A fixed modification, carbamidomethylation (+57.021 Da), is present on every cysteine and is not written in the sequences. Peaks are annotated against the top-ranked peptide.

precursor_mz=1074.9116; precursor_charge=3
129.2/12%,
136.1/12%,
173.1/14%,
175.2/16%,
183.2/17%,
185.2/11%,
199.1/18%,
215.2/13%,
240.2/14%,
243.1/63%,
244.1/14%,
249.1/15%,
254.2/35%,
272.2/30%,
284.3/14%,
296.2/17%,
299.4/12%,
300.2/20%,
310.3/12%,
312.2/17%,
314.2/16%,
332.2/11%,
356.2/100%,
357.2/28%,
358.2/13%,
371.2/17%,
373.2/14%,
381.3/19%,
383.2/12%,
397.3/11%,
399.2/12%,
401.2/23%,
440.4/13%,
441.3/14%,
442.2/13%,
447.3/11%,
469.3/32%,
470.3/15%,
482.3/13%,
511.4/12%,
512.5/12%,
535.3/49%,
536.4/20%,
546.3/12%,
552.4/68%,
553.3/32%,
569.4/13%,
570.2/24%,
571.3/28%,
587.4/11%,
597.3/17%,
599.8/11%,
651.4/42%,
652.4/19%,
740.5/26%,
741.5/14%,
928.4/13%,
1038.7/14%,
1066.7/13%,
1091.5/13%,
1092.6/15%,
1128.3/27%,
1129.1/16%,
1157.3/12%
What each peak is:
284.3 → y2
381.3 → y3
535.3 → y5
332.2 → y6 2+
1091.5 → y10
546.3 → y10 2+
928.4 → y18 2+
1128.3 → y22 2+
243.1 → b2
356.2 → b3
469.3 → b4
740.5 → b7
1066.7 → b21 2+
552.4 → b5-H2O
651.4 → b6-H2O
215.2 → a2
441.3 → a4
357.2 → b3 13C
536.4 → y5 13C
553.3 → b5-H2O 13C
652.4 → b6-H2O 13C
741.5 → b7 13C
Proposed sequence: (+26.02)-TDLITVAVEPTDSPVIAQALAGEEIKPGPHK (20%); alternatively (+26.02)-TDLITVAVEPTDSPVIAQALAGEELKPGPHK (20%)
Leucine and isoleucine cannot be told apart here.

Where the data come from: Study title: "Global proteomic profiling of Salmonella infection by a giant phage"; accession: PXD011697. The sample: organism: Salmonella enterica serovar Typhimurium; material: cells; medium: M9CA medium with glucose. Digest: trypsin. Acquired on Orbitrap Fusion Lumos. The fragment scans are low resolution (about ±0.5 m/z).